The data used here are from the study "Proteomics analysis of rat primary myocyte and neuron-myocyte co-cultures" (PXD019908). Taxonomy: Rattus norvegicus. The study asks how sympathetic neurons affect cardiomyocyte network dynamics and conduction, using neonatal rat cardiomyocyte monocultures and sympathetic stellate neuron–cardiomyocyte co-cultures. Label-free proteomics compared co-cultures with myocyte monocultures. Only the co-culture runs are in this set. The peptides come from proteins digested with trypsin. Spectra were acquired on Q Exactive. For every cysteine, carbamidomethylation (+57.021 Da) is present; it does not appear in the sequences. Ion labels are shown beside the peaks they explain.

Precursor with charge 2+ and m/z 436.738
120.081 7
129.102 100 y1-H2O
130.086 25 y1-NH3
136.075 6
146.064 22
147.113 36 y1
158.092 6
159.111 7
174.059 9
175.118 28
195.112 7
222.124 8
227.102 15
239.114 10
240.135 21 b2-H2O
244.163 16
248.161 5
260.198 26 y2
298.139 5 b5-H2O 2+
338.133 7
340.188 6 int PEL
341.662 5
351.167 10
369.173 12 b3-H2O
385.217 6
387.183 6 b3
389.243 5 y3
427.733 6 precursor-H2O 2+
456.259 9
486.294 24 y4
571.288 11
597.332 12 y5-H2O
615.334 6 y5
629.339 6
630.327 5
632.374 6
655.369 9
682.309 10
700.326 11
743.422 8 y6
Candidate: EKEPELK [0.99]
PTMs: none
Calculated mass: 871.4651 Da
Share of listed intensity explained: 56%
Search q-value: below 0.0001